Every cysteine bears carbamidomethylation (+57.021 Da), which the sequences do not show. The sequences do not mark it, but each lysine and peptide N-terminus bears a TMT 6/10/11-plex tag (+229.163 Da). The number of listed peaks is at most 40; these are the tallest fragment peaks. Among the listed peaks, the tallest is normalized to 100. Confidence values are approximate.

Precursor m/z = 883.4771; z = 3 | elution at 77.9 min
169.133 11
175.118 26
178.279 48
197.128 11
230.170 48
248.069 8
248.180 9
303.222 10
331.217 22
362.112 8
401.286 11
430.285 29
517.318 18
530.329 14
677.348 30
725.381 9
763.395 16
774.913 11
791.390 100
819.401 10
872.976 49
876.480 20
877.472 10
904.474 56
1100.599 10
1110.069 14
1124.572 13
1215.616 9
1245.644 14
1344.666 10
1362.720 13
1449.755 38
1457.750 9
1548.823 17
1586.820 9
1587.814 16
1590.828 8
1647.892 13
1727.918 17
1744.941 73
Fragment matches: 175.118 = y_1, 401.286 = y_3, 530.329 = y_4, 819.401 = y_6, 1362.720 = y_9, 1449.755 = y_10, 725.381 = y_10++, 1548.823 = y_11, 774.913 = y_11++, 1647.892 = y_12, 1744.941 = y_13, 872.976 = y_13++, 1110.069 = y_17++, 331.217 = b_1, 430.285 = b_2, 517.318 = b_3, 677.348 = b_4, 791.390 = b_5, 904.474 = b_6, 1100.599 = b_8, 1124.572 = b_16++, 1727.918 = y_13-NH3, 303.222 = a_1, 763.395 = a_5, 876.480 = a_6, 877.472 = parent-H2O+++, 169.133 = int(PV-CO), 197.128 = int(PV), 248.069 = int(SC), 362.112 = int(SCN), 230.170 = intact tag
Hits:
1. TVSCNIPVVSGKECEEIIR: 99%
PTMs: only the fixed ones | Molecular formula: C107[13C]8H196N28[15N]2O36S2 | Calculated monoisotopic mass: 2647.4079 Da | Share of listed intensity explained: 85% | Bond coverage: 14 of 18 | Neutral mass: 2647.409 Da | Termini: one end was not made by the enzyme | Order not fixed by the main ion series: G11-E13, C14-E15

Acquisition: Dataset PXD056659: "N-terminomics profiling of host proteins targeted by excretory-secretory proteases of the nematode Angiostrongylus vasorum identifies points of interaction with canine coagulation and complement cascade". The study's record names Canis lupus familiaris and Angiostrongylus vasorum. Experimental condition: material: plasma (citrate); health: healthy; tmt channels: Angiostrongylus vasorum ESP-treated and PBS control, 5 dogs each; extract: post-polymer N-terminal peptides (TAILS). enzyme=trypsin. MS/MS on Orbitrap Fusion Lumos, fragmentation by HCD.